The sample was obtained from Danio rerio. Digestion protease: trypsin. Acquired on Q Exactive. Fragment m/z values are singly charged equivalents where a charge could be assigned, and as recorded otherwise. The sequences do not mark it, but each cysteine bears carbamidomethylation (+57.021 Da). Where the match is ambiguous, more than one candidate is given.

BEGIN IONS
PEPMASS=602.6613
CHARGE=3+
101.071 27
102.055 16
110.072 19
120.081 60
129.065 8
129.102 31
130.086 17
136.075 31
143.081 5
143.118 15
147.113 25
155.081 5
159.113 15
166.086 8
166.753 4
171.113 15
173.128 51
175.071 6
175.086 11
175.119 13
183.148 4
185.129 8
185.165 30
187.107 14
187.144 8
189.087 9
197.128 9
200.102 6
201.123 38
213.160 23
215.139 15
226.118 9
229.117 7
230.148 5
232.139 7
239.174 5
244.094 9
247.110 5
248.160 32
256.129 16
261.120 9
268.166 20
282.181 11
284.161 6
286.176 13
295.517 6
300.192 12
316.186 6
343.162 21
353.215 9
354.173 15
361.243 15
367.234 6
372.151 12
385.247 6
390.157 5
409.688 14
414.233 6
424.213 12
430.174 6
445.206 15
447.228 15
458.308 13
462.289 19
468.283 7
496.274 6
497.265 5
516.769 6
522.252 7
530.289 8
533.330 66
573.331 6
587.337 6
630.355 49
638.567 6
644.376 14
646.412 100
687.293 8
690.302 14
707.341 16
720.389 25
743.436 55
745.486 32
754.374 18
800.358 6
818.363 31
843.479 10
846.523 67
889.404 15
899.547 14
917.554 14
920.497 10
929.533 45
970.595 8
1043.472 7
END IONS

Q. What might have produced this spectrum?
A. ISVM[Oxidation]GGEQAATVLATITK (0.99)

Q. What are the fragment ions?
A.
| m/z | ion |
|---|---|
| 101.071 | immonium Q |
| 102.055 | immonium E |
| 129.102 | y1-H2O |
| 130.086 | y1-NH3 |
| 147.113 | y1 |
| 173.128 | a2 |
| 201.123 | b2 |
| 230.148 | y2-H2O |
| 244.094 | internal GGE |
| 248.160 | y2 |
| 268.166 | internal LAT-H2O |
| 282.181 | b3-H2O |
| 286.176 | internal LAT |
| 300.192 | b3 |
| 316.186 | internal TIT |
| 361.243 | y3 |
| 372.151 | internal GGEQ |
| 447.228 | b4 |
| 462.289 | y4 |
| 533.330 | y5 |
| 646.412 | y6 |
| 690.302 | b7 |
| 745.486 | y7 |
| 754.374 | b8-CH4SO |
| 800.358 | b8-H2O |
| 818.363 | b8 |
| 846.523 | y8 |
| 889.404 | b9 |
| 899.547 | y9-H2O |
| 917.554 | y9 |
| 970.595 | y10-H2O |
| 1043.472 | b11-H2O |